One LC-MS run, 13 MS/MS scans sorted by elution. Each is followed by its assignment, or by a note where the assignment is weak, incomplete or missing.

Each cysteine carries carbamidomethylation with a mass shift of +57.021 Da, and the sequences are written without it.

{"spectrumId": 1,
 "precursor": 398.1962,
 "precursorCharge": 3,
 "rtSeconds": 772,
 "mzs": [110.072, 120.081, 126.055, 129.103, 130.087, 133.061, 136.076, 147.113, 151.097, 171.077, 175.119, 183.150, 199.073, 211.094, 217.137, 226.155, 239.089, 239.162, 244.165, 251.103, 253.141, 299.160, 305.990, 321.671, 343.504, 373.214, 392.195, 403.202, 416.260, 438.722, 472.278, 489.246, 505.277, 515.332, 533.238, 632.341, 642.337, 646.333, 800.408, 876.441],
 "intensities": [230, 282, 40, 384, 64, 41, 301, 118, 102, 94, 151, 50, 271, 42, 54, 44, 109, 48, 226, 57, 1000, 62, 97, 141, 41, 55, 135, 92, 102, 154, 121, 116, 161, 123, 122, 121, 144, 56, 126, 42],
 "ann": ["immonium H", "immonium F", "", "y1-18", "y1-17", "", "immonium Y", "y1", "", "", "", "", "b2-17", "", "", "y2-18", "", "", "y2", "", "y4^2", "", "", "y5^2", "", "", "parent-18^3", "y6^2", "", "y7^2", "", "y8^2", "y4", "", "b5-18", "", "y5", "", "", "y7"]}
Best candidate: QSTAYHFNPK, confident, 99%
Modified residues: none | Precursor error: -0.4 ppm

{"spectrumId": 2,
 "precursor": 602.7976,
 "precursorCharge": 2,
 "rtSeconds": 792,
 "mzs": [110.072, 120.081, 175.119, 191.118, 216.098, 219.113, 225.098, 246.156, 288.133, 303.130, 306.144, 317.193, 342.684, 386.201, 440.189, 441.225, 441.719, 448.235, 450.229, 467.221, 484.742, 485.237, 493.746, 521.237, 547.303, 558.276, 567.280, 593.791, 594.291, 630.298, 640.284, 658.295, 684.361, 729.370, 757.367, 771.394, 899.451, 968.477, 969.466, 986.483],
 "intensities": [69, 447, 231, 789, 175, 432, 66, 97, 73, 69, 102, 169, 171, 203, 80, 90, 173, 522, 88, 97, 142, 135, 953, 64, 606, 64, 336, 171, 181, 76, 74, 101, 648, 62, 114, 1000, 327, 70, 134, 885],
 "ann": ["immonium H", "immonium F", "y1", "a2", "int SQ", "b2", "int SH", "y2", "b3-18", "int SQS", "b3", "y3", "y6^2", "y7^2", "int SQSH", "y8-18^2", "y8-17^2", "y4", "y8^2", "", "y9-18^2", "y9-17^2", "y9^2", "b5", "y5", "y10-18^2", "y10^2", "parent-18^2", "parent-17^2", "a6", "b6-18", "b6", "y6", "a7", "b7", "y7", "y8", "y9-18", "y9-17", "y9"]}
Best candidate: AFSQSHVMAAR, confident, 99%
Modified residues: none | Precursor error: -1.0 ppm

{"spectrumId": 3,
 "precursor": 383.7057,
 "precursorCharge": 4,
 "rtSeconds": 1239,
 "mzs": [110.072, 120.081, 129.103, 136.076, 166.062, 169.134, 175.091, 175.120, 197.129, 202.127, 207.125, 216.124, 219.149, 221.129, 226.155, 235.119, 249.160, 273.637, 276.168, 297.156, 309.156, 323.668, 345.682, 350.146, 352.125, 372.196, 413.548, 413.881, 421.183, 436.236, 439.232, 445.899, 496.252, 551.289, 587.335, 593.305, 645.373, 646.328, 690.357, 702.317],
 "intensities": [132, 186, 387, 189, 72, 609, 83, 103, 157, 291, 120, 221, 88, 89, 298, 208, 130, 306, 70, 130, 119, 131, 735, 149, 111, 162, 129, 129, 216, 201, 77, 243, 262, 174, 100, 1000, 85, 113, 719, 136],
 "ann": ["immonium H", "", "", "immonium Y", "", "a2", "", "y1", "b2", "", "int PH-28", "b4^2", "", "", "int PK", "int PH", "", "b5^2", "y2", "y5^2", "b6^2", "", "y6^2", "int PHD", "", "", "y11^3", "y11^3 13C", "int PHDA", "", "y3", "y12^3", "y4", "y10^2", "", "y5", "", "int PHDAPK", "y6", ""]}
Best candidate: PVPHDAPKPPGYTR, confident, 99%
Modified residues: none | Precursor error: -0.4 ppm

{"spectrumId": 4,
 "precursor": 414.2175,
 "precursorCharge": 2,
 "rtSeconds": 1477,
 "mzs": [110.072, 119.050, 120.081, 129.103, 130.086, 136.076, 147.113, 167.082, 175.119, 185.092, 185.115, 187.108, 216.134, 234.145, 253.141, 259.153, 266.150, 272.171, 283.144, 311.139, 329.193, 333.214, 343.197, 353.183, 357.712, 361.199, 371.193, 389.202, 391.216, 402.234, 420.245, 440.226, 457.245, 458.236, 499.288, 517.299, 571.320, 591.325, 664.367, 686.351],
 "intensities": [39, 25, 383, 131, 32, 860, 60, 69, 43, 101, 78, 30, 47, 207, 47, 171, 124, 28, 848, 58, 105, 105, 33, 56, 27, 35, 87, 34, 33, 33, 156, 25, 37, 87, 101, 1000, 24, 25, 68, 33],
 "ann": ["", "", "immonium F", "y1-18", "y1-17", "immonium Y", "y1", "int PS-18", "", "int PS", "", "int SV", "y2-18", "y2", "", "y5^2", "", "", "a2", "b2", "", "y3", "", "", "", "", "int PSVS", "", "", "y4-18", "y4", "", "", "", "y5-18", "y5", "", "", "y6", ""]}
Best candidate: YFPSVSK, confident, 99%
Modified residues: none | Precursor error: -2.5 ppm

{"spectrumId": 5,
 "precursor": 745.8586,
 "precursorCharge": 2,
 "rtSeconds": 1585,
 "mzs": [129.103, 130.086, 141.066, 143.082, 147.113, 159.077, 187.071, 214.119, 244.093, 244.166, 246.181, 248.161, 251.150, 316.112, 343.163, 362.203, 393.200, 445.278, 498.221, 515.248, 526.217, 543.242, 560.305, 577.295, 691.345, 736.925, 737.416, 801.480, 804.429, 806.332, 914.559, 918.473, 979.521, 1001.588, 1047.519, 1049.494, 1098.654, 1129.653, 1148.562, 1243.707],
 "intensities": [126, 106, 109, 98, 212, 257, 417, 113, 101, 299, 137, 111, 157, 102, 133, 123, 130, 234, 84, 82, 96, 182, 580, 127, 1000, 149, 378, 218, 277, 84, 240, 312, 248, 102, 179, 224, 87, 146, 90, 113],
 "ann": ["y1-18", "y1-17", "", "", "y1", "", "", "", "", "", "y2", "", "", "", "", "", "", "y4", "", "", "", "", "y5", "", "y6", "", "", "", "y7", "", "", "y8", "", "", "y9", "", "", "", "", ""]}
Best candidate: (ac)-SKGEENLMDAQVK, confident, 98%
Modified residues: acetylation on the N-terminus | Precursor error: -3.8 ppm

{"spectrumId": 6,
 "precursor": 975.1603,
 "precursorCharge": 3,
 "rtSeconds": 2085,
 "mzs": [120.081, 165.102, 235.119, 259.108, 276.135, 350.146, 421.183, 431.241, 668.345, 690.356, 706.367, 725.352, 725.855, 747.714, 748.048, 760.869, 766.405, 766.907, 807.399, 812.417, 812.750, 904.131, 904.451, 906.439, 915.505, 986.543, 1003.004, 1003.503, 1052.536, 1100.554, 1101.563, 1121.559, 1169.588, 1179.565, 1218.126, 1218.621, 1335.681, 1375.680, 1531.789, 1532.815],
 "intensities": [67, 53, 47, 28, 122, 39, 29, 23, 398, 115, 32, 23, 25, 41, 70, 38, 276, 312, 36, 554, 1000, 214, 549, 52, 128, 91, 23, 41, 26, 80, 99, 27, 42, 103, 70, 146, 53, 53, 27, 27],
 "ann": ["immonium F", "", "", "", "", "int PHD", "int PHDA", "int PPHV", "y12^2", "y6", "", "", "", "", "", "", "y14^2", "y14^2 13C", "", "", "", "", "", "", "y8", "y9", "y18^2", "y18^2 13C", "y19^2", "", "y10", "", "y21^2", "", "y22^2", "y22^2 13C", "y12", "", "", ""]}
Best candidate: GRFQPPHVQMVDPVPHDAPKPPGYTR, probable, 90%
Modified residues: none | Precursor error: -4.1 ppm

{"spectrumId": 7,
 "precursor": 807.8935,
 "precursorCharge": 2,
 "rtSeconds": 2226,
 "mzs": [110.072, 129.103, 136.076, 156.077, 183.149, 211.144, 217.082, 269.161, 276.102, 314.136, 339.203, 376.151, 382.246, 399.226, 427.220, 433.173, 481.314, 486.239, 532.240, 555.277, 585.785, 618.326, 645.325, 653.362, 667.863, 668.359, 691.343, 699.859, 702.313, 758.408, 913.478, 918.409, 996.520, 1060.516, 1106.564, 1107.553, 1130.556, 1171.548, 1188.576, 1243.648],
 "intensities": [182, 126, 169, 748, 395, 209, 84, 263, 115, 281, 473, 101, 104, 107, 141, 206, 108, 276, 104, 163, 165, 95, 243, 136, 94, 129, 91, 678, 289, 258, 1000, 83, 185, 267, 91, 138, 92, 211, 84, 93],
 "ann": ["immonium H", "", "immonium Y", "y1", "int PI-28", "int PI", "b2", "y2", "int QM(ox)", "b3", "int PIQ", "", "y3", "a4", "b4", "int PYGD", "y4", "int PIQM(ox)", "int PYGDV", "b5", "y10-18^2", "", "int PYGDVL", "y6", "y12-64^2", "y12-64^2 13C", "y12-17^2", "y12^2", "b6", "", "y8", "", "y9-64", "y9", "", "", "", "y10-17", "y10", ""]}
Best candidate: TDPIQM(ox)PYGDVLIH, confident, 99%
Modified residues: oxidation on M6 | Precursor error: -2.2 ppm

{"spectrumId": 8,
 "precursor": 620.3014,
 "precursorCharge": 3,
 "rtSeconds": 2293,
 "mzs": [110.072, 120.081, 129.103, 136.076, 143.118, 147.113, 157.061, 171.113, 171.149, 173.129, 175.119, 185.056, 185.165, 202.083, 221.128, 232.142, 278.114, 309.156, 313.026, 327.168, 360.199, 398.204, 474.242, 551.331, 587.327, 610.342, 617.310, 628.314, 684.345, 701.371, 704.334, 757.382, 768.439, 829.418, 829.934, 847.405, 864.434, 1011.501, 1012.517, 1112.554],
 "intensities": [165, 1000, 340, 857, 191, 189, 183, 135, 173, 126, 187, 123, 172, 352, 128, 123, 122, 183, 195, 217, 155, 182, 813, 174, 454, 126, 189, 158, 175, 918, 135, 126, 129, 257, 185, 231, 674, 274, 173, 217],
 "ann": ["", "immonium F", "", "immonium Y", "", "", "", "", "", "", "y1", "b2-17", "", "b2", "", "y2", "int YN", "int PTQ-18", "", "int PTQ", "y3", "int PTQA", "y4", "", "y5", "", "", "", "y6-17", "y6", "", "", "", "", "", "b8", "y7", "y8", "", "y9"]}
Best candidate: SNPTQAFTFYNINQGR as its M+1 isotope, probable, 90%
Modified residues: none

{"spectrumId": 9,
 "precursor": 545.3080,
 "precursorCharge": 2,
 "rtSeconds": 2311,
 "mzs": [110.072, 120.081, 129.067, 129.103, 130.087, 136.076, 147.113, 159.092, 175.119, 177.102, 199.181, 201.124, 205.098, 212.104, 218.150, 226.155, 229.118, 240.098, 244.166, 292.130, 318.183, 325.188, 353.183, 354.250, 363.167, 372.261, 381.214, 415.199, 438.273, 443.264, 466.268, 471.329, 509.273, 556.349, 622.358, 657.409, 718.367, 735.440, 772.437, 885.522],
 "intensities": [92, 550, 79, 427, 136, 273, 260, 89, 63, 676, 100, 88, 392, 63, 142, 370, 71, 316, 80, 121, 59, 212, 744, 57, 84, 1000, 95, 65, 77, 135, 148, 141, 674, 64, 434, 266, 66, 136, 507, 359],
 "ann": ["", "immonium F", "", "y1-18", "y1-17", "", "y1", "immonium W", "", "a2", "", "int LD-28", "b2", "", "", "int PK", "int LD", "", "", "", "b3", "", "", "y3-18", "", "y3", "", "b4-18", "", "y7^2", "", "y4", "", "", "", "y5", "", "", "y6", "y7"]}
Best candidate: FGLDWVPKK, confident, 99%
Modified residues: none | Precursor error: -0.4 ppm

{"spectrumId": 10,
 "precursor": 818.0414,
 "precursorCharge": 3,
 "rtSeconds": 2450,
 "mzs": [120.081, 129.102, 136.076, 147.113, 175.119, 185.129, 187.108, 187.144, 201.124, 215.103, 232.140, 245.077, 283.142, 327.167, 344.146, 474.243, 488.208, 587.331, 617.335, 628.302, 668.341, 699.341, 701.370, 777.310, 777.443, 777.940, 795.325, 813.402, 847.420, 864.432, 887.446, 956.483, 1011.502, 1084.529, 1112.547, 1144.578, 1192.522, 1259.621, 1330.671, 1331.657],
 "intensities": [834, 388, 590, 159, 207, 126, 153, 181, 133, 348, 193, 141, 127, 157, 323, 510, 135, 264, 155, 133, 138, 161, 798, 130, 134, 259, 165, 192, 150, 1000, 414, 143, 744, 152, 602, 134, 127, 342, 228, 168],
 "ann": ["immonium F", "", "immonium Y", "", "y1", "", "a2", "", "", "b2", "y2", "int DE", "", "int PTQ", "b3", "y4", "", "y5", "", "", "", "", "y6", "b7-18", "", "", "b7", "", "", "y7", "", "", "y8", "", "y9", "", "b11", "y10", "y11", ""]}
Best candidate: VDEYSSNPTQAFTFYNINQGR as its M+1 isotope, likely, 65%; else VDEYSSNPTQ(deam)AFTFYNINQGR, unlikely, 20%
Either deamidation, or the instrument picked a heavier isotope.

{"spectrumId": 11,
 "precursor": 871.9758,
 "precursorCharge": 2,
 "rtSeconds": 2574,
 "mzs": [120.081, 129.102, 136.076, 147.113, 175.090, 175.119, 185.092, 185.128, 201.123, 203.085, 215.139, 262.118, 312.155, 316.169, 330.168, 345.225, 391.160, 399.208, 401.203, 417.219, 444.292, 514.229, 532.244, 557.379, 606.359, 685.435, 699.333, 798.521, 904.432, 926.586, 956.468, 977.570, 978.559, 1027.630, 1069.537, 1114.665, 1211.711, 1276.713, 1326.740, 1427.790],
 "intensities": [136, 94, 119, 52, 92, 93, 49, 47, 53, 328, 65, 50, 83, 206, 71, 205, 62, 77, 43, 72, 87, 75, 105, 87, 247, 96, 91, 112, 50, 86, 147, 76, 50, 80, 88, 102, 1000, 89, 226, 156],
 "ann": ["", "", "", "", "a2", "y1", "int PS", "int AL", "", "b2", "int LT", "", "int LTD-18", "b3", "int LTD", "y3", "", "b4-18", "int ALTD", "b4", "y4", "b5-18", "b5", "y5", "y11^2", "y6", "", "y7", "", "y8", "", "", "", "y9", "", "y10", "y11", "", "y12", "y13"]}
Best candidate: MALTDPSTQLQLVGIR, confident, 99%
Modified residues: none | Precursor error: -1.5 ppm

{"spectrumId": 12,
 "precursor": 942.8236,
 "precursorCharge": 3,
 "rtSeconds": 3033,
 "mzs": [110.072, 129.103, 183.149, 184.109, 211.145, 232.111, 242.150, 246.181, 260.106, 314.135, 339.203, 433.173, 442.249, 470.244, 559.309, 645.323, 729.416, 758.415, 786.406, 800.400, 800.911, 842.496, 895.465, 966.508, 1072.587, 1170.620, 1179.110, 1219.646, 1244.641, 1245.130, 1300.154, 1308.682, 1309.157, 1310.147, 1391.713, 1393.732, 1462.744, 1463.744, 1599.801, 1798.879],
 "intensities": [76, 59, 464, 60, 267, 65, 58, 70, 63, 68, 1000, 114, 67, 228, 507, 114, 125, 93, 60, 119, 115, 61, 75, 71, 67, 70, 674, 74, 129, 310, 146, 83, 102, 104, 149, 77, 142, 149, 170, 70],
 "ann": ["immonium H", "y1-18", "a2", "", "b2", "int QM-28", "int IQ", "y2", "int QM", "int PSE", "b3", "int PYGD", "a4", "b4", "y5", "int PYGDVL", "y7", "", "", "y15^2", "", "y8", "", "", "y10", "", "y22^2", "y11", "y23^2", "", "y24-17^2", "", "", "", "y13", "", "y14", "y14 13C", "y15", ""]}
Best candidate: PIQMPYGDVLIHAGDFTELGLPSEVK, probable, 90%
Modified residues: none | Precursor error: +6.4 ppm

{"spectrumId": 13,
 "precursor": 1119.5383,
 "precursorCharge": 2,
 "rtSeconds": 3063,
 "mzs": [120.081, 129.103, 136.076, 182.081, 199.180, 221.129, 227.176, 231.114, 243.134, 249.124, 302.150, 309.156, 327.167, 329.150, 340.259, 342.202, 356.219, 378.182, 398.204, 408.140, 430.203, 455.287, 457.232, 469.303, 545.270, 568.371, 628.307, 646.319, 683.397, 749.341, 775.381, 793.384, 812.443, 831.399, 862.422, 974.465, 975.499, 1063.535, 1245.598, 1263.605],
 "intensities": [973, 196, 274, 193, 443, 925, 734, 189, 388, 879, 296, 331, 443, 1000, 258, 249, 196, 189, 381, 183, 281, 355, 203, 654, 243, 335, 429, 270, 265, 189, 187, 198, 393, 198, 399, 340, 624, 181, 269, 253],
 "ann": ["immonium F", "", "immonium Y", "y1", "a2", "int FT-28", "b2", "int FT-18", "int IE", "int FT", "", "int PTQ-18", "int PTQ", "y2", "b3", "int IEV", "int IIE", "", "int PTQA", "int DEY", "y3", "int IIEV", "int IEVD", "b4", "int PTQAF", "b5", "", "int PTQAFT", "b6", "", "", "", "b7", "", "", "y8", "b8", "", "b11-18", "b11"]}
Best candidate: LIIEVDEYSSNPTQAFTFY as its M+1 isotope, probable, 90%
Modified residues: none

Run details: Sample from Homo sapiens. MS/MS fragmentation: HCD.